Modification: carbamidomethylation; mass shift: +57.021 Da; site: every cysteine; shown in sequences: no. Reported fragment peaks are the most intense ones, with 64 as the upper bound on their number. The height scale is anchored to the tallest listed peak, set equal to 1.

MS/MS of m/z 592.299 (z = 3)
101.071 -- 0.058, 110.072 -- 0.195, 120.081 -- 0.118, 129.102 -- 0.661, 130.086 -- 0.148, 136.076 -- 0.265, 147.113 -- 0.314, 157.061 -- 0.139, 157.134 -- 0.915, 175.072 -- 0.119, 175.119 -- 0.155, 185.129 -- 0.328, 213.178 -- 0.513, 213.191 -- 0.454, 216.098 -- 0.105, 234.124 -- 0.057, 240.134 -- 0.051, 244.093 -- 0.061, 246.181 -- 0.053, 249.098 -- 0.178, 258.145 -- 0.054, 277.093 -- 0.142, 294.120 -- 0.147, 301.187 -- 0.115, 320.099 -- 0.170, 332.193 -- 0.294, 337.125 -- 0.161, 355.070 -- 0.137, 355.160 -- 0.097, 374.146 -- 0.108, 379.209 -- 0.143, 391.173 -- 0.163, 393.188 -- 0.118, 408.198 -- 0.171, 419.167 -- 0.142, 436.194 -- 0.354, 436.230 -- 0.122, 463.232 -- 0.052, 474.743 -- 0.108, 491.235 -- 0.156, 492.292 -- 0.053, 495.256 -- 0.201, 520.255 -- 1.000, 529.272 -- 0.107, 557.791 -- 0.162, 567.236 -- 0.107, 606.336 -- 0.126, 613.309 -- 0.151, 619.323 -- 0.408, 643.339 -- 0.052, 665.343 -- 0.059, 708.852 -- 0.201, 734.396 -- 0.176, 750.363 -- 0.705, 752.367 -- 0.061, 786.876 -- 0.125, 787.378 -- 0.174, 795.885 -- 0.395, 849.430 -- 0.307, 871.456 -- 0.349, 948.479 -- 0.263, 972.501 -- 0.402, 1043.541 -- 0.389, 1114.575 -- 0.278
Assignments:
* 175.12 = y1+
* 379.21 = y3+
* 492.29 = y4+
* 606.34 = y5+
* 734.40 = y6+
* 871.46 = y7+
* 436.23 = y7++
* 972.50 = y8+
* 1043.54 = y9+
* 1114.58 = y10+
* 557.79 = y10++
* 665.34 = y12++
* 708.85 = y13++
* 752.37 = y14++
* 795.89 = y15++
* 185.13 = b2+
* 613.31 = y11-NH3++
* 786.88 = y15-H2O++
* 787.38 = y15-NH3++
* 157.13 = a2+
* 101.07 = imm. Q
* 110.07 = imm. H
* 120.08 = imm. F
Best match: ALSSSSQAATHQNLGFR 99%
Modified residues: none | Elemental formula: C74H119N25O26 | Protein: WASP homolog-associated protein with actin, membranes and microtubules (WHAMM, Q8TF30) | Protein positions: 661-677 | Neutral mass: 1773.875 Da

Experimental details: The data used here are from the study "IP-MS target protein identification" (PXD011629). Conditions of this sample: material: SDS-PAGE gel band of immunoprecipitate; treatment: immunoprecipitation with monoclonal antibody; extract: antibody pull-down, in-gel digest. The enzyme used for digestion was trypsin. The spectra were recorded with HCD fragmentation.